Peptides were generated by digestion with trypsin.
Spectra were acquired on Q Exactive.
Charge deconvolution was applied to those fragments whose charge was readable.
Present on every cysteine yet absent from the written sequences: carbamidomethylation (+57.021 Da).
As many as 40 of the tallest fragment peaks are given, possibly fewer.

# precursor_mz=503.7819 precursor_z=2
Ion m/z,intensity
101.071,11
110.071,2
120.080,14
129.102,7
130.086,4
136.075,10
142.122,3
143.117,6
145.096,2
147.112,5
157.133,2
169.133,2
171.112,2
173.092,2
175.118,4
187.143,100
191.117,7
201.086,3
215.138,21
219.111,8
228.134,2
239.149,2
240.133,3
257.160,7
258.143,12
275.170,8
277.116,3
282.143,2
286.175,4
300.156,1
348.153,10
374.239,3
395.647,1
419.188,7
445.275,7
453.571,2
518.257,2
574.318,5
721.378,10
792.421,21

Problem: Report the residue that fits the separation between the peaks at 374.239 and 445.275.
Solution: The observed gap, 71.036, agrees with the residue mass of alanine (A), 71.037.

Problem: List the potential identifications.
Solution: {"TLAFEAVQK": 0.99}

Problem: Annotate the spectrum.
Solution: 187.14 -> a2; 215.14 -> b2; 792.42 -> y7; 120.08 -> imm. F; 258.14 -> y2-NH3; 101.07 -> imm. Q; 348.15 -> int. AFE; 275.17 -> y2; 219.11 -> int. AF; 191.12 -> int. AF-CO; 419.19 -> int. AFEA; 129.10 -> y1-H2O; 257.16 -> y2-H2O; 445.28 -> y4; 143.12 -> int. AV-CO; 574.32 -> y5; 147.11 -> y1; 130.09 -> y1-NH3; 286.18 -> b3; 201.09 -> int. EA; 374.24 -> y3; 277.12 -> int. FE; 228.13 -> int. VQ; 171.11 -> int. AV; 173.09 -> int. EA-CO; 282.14 -> int. EAV-H2O; 300.16 -> int. EAV

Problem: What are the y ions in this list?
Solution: y1, y2, y3, y4, y5 and y7.